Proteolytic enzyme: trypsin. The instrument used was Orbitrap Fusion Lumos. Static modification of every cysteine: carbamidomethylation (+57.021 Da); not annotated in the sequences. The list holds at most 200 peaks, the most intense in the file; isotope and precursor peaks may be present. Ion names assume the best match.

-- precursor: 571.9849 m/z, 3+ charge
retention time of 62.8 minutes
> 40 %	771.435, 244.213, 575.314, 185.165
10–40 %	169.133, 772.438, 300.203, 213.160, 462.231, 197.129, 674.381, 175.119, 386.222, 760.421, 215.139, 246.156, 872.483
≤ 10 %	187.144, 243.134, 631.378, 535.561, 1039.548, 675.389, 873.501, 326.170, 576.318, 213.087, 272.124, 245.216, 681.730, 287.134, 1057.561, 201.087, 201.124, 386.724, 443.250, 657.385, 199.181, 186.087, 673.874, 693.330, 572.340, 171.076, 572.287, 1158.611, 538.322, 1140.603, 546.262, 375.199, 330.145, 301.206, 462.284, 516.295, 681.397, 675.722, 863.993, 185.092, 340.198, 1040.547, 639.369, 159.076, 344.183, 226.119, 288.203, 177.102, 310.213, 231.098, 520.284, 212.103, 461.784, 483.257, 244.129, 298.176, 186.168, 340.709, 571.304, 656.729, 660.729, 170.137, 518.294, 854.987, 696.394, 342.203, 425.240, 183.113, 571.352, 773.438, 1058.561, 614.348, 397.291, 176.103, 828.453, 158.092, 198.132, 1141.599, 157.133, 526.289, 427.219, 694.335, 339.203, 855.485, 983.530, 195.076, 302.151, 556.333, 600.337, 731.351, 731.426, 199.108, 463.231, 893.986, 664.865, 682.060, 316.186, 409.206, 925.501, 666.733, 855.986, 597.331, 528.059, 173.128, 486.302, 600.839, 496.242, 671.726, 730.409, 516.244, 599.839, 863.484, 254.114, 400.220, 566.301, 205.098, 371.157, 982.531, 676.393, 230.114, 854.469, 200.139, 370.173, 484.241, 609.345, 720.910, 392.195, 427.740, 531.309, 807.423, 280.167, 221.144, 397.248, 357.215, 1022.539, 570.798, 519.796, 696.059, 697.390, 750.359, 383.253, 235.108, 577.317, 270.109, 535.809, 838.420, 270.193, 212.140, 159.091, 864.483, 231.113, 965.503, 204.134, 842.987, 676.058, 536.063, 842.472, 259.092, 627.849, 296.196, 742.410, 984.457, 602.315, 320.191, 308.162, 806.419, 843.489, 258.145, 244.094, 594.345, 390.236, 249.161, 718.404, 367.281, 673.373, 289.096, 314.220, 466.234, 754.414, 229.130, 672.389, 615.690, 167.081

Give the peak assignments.
175.119 y1, 246.156 y2, 375.199 y3, 462.231 y4, 575.314 y5, 674.381 y6, 771.435 y7, 386.222 y7^2+, 872.483 y8, 1057.561 y10, 1158.611 y11, 213.160 b2, 342.203 b3, 443.250 b4, 556.333 b5, 657.385 b6, 158.092 y1-NH3, 229.130 y2-NH3, 754.414 y7-NH3, 854.469 y8-H2O, 427.740 y8-H2O^2+, 982.531 y9-H2O, 1039.548 y10-H2O, 520.284 y10-H2O^2+, 1140.603 y11-H2O, 425.240 b4-H2O, 538.322 b5-H2O, 639.369 b6-H2O, 696.394 b7-H2O, 925.501 b9-H2O, 185.165 a2, 159.076 internal TG, 169.133 internal PV-CO, 173.128 internal LS-CO, 183.113 internal LS-H2O, 186.087 internal GQ, 187.144 internal TL-CO, 197.129 internal PV, 199.108 internal TP, 201.087 internal EA, 201.124 internal LS, 212.103 internal QT-H2O, 213.087 internal ET-H2O, 215.139 internal TL, 230.114 internal QT, 231.098 internal ET, 243.134 internal LE, 280.167 internal TPV-H2O, 287.134 internal TGQ, 298.176 internal TPV, 310.213 internal PVL, 316.186 internal TLT, 326.170 internal LET-H2O, 344.183 internal LET, 400.220 internal LTGQ, 526.289 internal PVLSE, 170.137 internal PV-CO M+1, 186.168 a2 M+1, 198.132 internal PV M+1, 386.724 y7^2+ M+1, 463.231 y4 M+1, 576.318 y5 M+1, 577.317 y5 M+2, 675.389 y6 M+1, 676.393 y6 M+2, 772.438 y7 M+1, 773.438 y7 M+2, 983.530 y9-H2O M+1, 1040.547 y10-H2O M+1, 1058.561 y10 M+1, 1141.599 y11-H2O M+1

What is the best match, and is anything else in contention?
VLETLTGQTPVLSEAR
Confidence: 99%

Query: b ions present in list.
b2, b3, b4, b5 and b6.